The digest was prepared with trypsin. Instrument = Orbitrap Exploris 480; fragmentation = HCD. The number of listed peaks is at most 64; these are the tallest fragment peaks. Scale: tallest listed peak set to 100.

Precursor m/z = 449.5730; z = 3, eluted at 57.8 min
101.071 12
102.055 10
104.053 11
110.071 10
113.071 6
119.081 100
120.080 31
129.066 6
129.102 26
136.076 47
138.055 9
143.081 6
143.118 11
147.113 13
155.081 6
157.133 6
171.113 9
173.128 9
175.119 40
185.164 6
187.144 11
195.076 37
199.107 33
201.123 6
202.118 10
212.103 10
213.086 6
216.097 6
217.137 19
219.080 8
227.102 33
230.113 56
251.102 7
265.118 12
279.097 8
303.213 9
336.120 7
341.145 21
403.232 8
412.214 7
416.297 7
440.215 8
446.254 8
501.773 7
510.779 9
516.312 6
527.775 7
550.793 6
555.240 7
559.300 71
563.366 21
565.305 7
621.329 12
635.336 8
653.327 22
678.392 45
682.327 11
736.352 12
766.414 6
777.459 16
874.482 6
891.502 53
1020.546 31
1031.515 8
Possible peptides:
1. TQPENVDFLKR: 99%
Theoretical neutral mass: 1345.6990 Da | Matched intensity: 52% | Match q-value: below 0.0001 | Observed mass: 1345.697 Da
Assigned peaks: 101.07 -> imm Q | 102.06 -> imm E | 120.08 -> imm F | 175.12 -> y1 | 199.11 -> int(PE-28) | 202.12 -> a2 | 212.10 -> b2-18 | 213.09 -> b2-17 | 227.10 -> int(PE) | 230.11 -> b2 | 303.21 -> y2 | 341.15 -> int(PEN) | 416.30 -> y3 | 440.22 -> int(PENV) | 446.25 -> y7^2+ | 501.77 -> y8-18^2+ | 510.78 -> y8^2+ | 550.79 -> y9-17^2+ | 555.24 -> int(PENVD) | 559.30 -> y9^2+ | 563.37 -> y4 | 678.39 -> y5 | 777.46 -> y6 | 874.48 -> y7-17 | 891.50 -> y7 | 1020.55 -> y8